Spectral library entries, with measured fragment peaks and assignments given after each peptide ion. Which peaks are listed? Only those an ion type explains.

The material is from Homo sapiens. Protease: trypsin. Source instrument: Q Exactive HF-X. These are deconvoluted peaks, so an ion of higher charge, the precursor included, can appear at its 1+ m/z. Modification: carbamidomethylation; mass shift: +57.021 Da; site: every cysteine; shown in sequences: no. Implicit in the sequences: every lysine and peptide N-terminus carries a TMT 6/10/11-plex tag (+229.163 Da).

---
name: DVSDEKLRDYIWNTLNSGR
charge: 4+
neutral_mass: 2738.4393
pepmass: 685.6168
mz_array: [136.076, 158.093, 159.092, 175.119, 230.171, 319.173, 345.197, 416.189, 433.216, 546.300, 646.325, 647.350, 761.391, 947.474, 1132.626, 1223.617, 1499.813, 1516.839, 1651.910, 1662.877, 1679.903, 1764.993, 1775.964, 1792.988, 1951.070, 1965.089, 1979.067, 2093.121, 2166.162, 2176.146, 2194.159, 2395.258, 2739.451]
intensity_array: [8, 7, 19, 18, 26, 4, 9, 4, 12, 9, 12, 9, 14, 12, 9, 4, 19, 25, 4, 10, 8, 15, 4, 12, 8, 5, 8, 36, 6, 7, 8, 9, 100]
ann: ["Y immonium", "y1-NH3", "W immonium", "y1", "whole tag", "y3", "b1", "y4-NH3", "y4", "y5", "b4", "y6", "y7", "y8", "b6", "y10", "b9-NH3", "b9", "a10", "b10-NH3", "b10", "a11", "b11-NH3", "b11", "a12", "y14", "b12", "b13", "a14", "b14-H2O", "b14", "y18", "p"]
Estimated probability: 99%

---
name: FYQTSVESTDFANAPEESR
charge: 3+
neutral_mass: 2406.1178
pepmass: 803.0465
mz_array: [101.071, 102.055, 120.081, 136.076, 158.092, 159.113, 171.076, 175.119, 186.087, 187.108, 189.087, 199.071, 217.082, 227.103, 229.118, 230.170, 262.151, 286.103, 298.141, 304.114, 349.244, 356.144, 377.239, 391.194, 512.308, 540.302, 600.263, 617.289, 640.366, 668.361, 688.327, 751.398, 769.409, 785.343, 828.445, 838.430, 856.441, 873.407, 927.513, 937.498, 955.510, 1020.475, 1084.553, 1135.502, 1236.547, 1323.582, 1387.660]
intensity_array: [7, 11, 47, 7, 10, 8, 20, 28, 10, 7, 7, 11, 11, 16, 10, 60, 46, 13, 7, 7, 7, 15, 27, 18, 9, 47, 20, 100, 12, 68, 39, 34, 42, 9, 9, 89, 75, 52, 12, 29, 38, 39, 38, 23, 10, 15, 17]
ann: ["Q immonium", "E immonium", "F immonium", "Y immonium", "y1-NH3", "int. SV-CO", "int. TS-H2O", "y1", "int. AN", "int. SV", "int. TS", "int. ES-H2O", "int. ES", "int. PE", "int. VE", "whole tag", "y2", "int. STD-H2O", "int. APE", "int. STD", "a1", "int. PEE", "b1", "y3", "a2", "b2", "y5-NH3", "y5", "a3", "b3", "y6", "b4-H2O", "b4", "y7-NH3", "a5", "b5-H2O", "b5", "y8", "a6", "b6-H2O", "b6", "y9", "b7", "y10", "y11", "y12", "b10"]
Estimated probability: 99%

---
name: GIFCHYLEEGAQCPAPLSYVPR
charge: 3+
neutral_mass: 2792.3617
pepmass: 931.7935
mz_array: [101.071, 110.071, 120.081, 133.043, 136.076, 175.119, 183.149, 211.144, 230.170, 255.145, 272.172, 287.192, 298.176, 329.128, 371.240, 400.276, 461.240, 534.303, 547.345, 560.309, 621.336, 679.380, 707.375, 816.439, 831.473, 844.434, 902.511, 979.503, 999.564, 1007.498, 1092.587, 1120.582, 1159.594, 1221.630, 1249.624, 1270.624, 1287.653, 1358.688, 1378.668, 1415.710, 1435.689, 1506.728, 1544.754, 1634.783, 1673.798, 1786.882]
intensity_array: [4, 51, 4, 7, 27, 7, 6, 4, 26, 9, 21, 4, 5, 7, 4, 9, 5, 6, 14, 4, 10, 8, 47, 48, 29, 100, 5, 27, 50, 62, 6, 26, 18, 6, 30, 7, 7, 4, 15, 11, 25, 9, 7, 5, 6, 4]
ann: ["Q immonium", "H immonium", "F immonium", "C(cam) immonium", "Y immonium", "y1", "int. PL-CO", "int. PL", "whole tag", "y2-NH3", "y2", "b1", "int. PLS", "int. CPA", "y3", "b2", "int. PLSY", "y4", "b3", "int. PLSYV", "y5", "a4", "b4", "a5", "y7", "b5", "y8", "a6", "y9", "b6", "a7", "b7", "y10", "a8", "b8", "y11-NH3", "y11", "y12", "b9", "y13", "b10", "b11", "y14", "b12", "y15", "y16"]
Estimated probability: 99%

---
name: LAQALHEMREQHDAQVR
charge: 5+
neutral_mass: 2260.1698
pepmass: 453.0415
mz_array: [101.071, 110.071, 158.092, 175.119, 230.170, 239.114, 251.150, 257.161, 267.109, 274.188, 315.259, 343.254, 385.219, 402.246, 414.291, 473.282, 542.350, 588.310, 596.361, 613.387, 725.367, 726.471, 1269.611, 1381.630, 1398.655, 1508.818, 1518.687, 1519.790, 1535.714, 1536.814, 1788.900]
intensity_array: [8, 100, 7, 23, 31, 3, 6, 3, 5, 7, 10, 28, 8, 11, 28, 20, 22, 10, 5, 14, 4, 3, 17, 7, 30, 6, 10, 5, 40, 5, 4]
ann: ["Q immonium", "H immonium", "y1-NH3", "y1", "whole tag", "int. HE-CO", "int. LH", "y2-NH3", "int. HE", "y2", "a1", "b1", "y3-NH3", "y3", "b2", "y4", "b3", "y5", "b4-NH3", "b4", "y6", "b5", "y10", "y11-NH3", "y11", "a11", "y12-NH3", "b11-NH3", "y12", "b11", "b13"]
Estimated probability: 99%

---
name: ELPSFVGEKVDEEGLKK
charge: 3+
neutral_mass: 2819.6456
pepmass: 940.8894
mz_array: [230.170, 331.218, 359.213, 376.276, 444.302, 472.297, 656.381, 733.533, 775.455, 803.450, 902.522, 903.639, 1032.681, 1088.582, 1143.716, 1161.725, 1276.751, 1375.819, 1417.846, 1445.840, 1544.909, 1659.937, 1733.078, 1788.979, 1919.147, 2018.212, 2165.281, 2252.311, 2331.354, 2349.365, 2445.392, 2462.445, 2820.655]
intensity_array: [21, 5, 22, 5, 5, 16, 1, 2, 1, 3, 2, 6, 3, 1, 1, 10, 3, 2, 1, 3, 2, 10, 3, 2, 5, 2, 1, 2, 1, 22, 2, 7, 100]
ann: ["whole tag", "a1", "b1", "y1", "a2", "b2", "b4", "y2", "a5", "b5", "b6", "y4", "y5", "b8", "y6-H2O", "y6", "y7", "y8", "a9", "b9", "b10", "b11", "y9", "b12", "y11", "y12", "y13", "y14", "y15-H2O", "y15", "b16", "y16", "p"]
Estimated probability: 99%

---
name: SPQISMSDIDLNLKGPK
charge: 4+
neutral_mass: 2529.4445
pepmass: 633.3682
mz_array: [104.053, 183.113, 191.085, 201.123, 203.066, 219.080, 226.119, 229.118, 230.170, 317.202, 334.107, 376.276, 386.260, 431.177, 473.328, 514.319, 530.350, 542.314, 585.392, 627.403, 655.398, 714.434, 724.419, 742.430, 873.468, 887.608, 1000.692, 1075.529, 1114.735, 1227.819, 1342.846, 1455.932, 1570.956, 1639.969, 1657.991, 1789.031, 1876.062]
intensity_array: [18, 4, 9, 11, 3, 8, 5, 7, 53, 27, 4, 23, 5, 6, 16, 17, 40, 100, 4, 12, 33, 4, 37, 41, 5, 35, 21, 15, 36, 44, 53, 22, 16, 5, 31, 9, 7]
ann: ["M immonium", "int. IS-H2O", "int. SM-CO", "int. IS", "int. SD", "int. SM", "int. PQ", "int. DI", "whole tag", "b1", "int. MSD", "y1", "a2", "int. SDID", "y2", "a3", "y3", "b3", "int. NLK", "a4", "b4", "a5", "b5-H2O", "b5", "b6", "y4", "y5", "b8", "y6", "y7", "y8", "y9", "y10", "y11-H2O", "y11", "y12", "y13"]
Estimated probability: 99%